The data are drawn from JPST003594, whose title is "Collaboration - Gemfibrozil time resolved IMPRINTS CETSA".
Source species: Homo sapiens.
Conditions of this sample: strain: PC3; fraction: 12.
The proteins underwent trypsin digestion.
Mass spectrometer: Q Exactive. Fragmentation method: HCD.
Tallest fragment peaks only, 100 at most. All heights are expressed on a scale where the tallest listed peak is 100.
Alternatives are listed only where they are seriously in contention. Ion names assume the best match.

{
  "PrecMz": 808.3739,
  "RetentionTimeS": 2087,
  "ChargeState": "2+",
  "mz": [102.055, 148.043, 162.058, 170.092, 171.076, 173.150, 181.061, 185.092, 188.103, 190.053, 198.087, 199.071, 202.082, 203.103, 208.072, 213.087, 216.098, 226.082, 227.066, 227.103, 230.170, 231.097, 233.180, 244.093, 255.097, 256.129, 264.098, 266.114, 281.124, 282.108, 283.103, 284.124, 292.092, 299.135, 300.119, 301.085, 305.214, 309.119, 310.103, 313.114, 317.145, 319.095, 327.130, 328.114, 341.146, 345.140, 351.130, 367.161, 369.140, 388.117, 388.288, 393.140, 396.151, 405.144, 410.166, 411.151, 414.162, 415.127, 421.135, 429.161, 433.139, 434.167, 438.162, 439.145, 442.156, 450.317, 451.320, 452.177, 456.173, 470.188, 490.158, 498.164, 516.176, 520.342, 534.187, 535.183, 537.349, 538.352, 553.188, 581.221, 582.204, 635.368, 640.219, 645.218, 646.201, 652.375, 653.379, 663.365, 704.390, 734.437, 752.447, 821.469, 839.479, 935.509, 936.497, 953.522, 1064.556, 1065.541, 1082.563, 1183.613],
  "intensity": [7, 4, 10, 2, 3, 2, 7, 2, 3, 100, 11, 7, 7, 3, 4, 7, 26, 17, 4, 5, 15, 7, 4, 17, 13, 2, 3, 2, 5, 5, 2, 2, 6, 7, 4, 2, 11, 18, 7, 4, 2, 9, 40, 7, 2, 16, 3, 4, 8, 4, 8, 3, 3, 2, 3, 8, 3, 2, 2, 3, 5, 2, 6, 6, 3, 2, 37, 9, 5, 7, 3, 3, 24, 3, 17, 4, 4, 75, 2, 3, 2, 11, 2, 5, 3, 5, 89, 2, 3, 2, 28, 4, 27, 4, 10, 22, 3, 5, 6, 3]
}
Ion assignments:
451.32,y_1
538.35,y_2
653.38,y_3
752.45,y_4
839.48,y_5
953.52,y_6
1082.56,y_7
1183.61,y_8
190.05,b_1
319.10,b_2
433.14,b_3
534.19,b_4
520.34,y_2-H2O
635.37,y_3-H2O
734.44,y_4-H2O
821.47,y_5-H2O
935.51,y_6-H2O
936.50,y_6-NH3
1064.56,y_7-H2O
1065.54,y_7-NH3
255.10,b_2-CH4SO
301.09,b_2-H2O
369.14,b_3-CH4SO
415.13,b_3-H2O
470.19,b_4-CH4SO
516.18,b_4-H2O
645.22,b_5-H2O
646.20,b_5-NH3
162.06,a_1
405.14,a_3
188.10,internal NT-CO
198.09,internal NT-H2O
202.08,internal NS
203.10,internal TE-CO
213.09,internal TE-H2O
216.10,internal NT
226.08,internal EN-H2O
231.10,internal TE
244.09,internal EN
327.13,internal ENT-H2O
345.14,internal ENT
102.06,imm. E
305.21,intact tag
What it could be:
- [+42.0106]-M[+15.9949]ENTENSVDSK[+304.2071] | 0.99
Mods: acetylation on the N-terminus, oxidation on M1 and a TMTpro tag on K11
Theoretical neutral mass: 1614.7368 Da
Precursor error: -2.2 ppm
Bond coverage: 10 of 10
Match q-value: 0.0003
Source protein: Caspase-3 (CASP3, P42574)
Protein's organism: Homo sapiens
Precursor neutral mass: 1614.733 Da